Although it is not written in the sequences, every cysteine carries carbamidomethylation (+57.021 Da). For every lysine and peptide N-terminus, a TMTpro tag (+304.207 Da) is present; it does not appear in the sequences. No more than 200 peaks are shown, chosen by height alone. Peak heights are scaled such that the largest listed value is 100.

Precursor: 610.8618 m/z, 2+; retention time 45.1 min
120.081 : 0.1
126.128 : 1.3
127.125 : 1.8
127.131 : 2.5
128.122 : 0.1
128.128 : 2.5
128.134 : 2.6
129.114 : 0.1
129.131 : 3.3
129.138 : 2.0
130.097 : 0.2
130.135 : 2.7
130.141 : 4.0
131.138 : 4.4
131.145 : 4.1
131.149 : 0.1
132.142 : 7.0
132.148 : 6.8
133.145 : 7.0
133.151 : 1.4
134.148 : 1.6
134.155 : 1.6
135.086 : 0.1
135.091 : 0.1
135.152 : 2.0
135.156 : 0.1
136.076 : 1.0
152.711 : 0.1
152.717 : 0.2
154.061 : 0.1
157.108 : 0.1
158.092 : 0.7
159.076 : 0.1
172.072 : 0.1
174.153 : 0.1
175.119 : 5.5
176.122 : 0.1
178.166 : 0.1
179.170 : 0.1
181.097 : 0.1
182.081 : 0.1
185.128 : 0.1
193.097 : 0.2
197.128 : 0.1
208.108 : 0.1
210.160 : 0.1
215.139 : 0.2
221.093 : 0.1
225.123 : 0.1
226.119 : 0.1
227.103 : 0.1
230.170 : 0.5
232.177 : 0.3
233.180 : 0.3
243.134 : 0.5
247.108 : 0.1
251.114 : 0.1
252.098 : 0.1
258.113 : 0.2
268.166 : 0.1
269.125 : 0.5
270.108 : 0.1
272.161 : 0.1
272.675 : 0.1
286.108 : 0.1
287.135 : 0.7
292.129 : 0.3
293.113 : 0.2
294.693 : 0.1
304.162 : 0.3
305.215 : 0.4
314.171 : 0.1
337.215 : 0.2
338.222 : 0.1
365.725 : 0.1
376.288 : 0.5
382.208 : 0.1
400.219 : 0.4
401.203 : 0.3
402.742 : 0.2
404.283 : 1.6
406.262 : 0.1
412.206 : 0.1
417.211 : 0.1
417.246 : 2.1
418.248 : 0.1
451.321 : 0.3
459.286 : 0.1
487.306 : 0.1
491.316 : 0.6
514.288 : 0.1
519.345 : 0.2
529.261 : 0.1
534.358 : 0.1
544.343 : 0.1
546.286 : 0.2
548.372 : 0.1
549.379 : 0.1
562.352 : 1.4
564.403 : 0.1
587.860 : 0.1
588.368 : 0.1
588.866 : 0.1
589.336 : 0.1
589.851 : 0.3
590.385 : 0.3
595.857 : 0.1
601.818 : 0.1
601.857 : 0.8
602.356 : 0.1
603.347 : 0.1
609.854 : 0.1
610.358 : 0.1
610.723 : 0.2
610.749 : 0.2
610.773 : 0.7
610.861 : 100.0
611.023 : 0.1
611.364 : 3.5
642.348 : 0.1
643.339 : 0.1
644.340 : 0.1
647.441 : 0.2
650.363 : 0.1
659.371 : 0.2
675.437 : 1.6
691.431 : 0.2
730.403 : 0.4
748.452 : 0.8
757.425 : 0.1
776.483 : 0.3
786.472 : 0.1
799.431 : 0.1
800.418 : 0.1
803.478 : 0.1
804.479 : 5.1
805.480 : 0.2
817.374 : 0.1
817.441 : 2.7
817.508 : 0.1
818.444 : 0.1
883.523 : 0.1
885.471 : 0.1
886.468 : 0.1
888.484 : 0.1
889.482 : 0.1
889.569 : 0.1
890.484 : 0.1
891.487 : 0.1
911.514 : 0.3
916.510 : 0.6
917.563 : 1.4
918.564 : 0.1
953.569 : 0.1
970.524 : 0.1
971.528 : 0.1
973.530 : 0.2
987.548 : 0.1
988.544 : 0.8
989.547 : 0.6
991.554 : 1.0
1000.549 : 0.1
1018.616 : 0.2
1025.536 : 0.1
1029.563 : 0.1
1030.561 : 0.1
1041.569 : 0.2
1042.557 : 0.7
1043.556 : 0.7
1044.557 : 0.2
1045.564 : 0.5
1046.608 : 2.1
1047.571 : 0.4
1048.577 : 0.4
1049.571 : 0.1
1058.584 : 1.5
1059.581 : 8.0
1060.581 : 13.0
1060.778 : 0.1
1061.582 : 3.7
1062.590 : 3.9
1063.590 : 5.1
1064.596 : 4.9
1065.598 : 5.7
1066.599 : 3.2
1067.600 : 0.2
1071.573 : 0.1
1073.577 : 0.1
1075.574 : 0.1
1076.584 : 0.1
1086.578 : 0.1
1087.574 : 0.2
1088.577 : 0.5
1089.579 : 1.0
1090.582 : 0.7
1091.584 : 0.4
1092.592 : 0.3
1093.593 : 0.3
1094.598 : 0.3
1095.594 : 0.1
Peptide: VSALEIER - secure
PTMs: only the fixed ones | Elemental formula: C47[13C]7H94N12[15N]2O17 | Calculated mass: 1219.7097 Da | Precursor error: -0.5 ppm | Source protein: Malonate--CoA ligase ACSF3, mitochondrial (Acsf3, Q3URE1) | Residues: 482-489 | Protein's organism: Mus musculus | Measured neutral mass: 1219.709 Da | Residues the ladder does not order: none
Marked peaks: precursor++ 610.861; reporter 133.145; reporter 132.142; reporter 132.148; y1 175.119; b5 804.479; reporter 131.138; reporter 131.145; reporter 130.141; precursor++ isotope 611.364; reporter 129.131; reporter 130.135; y7 817.441; reporter 128.134; reporter 127.131; reporter 128.128; y3 417.246; b7 1046.608; reporter 129.138; reporter 135.152; reporter 127.125; reporter 134.155; b1 404.283; b4 675.437; reporter 134.148; reporter 133.151; b6 917.563; b3 562.352; reporter 126.128; precursor-H2O++ 601.857; y2-NH3 287.135; y1-NH3 158.092; b2 491.316; a1 376.288; y3-NH3 400.219; cleaved tag 305.215; y6 730.403; int. SALE 401.203; y2 304.162; a5 776.483; y5 659.371; a4 647.441; y4 546.286; b5 isotope 805.480; a7 1018.616; a6 889.569; y1-H2O 157.108; y7 isotope 818.444; int. SAL 272.161; a3 534.358; y7-NH3 800.418; int. ALE 314.171; b5-H2O 786.472; y4-NH3 529.261; b3-H2O 544.343; reporter 135.156; y3 isotope 418.248; b6 isotope 918.564; y5-NH3 642.348; reporter 131.149; Imm-R 129.114; y1 isotope 176.122; precursor-H2O++ isotope 602.356; y7-H2O 799.431; reporter 128.122

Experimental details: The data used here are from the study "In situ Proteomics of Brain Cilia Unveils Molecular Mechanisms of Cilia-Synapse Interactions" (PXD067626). Organism(s): Mus musculus. Recorded for this sample: extract: streptavidin-enriched biotinylated proteins; fraction: fraction 4. The digest was prepared with trypsin. Fragmentation by HCD.